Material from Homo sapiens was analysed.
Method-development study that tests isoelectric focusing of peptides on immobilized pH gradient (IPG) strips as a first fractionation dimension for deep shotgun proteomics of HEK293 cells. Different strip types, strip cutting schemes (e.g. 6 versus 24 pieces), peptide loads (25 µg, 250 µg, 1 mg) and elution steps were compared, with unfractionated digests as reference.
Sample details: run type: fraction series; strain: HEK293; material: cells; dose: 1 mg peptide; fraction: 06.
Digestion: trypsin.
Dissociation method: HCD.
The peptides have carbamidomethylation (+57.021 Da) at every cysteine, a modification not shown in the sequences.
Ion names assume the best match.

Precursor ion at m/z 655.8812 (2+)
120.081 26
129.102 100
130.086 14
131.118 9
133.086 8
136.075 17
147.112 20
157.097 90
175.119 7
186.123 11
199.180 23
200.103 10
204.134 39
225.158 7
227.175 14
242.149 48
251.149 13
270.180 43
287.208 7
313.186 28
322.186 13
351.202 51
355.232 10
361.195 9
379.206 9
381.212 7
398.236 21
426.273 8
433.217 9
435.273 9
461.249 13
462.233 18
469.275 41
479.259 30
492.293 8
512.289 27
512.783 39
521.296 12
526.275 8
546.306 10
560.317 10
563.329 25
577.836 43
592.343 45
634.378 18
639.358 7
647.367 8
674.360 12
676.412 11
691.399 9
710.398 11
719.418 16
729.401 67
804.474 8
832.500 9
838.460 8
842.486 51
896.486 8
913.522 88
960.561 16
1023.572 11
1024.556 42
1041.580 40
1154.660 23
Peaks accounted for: y1 +K (147.112), y2 +G (204.134), y3 +F (351.202), y4 +Q (479.259), y5 +L (592.343), y6 +H (729.401), y7 +L (842.486), y8 +A (913.522), y9 +Q (1041.580), y9^2 (521.296), y10 +L (1154.660), y10^2 (577.836), b1 +[Carbamyl]-I (157.097), b2 +L (270.180), b3 +Q (398.236), b4 +A (469.275), b6 +LH (719.418), b7 +L (832.500), b8 +Q (960.561), y1-NH3 (130.086), y2-H2O (186.123), y4-H2O (461.249), y4-NH3 (462.233), y9-NH3 (1024.556), y9-NH3^2 (512.783), b3-NH3 (381.212), a1 (129.102), p-NH3^2 (647.367), int QA (200.103), int LQ (242.149), int LH (251.149), int LQA (313.186), int ALH (322.186), int HLQ (379.206), int LQAL (426.273), int ALHL (435.273), int LHLQ (492.293), int HLQF (526.275), immonium F (120.081)
Best match: [Carbamyl]-ILQALHLQFGK (confidence 99%)
Modifications: carbamylation on the N-terminus
Calculated mass: 1309.7507 Da
Protein match: Bifunctional UDP-N-acetylglucosamine 2-epimerase/N-acetylmannosamine kinase (GNE, Q9Y223)
Protein positions: 343-353
Species: Homo sapiens
Stretches of unproven order: none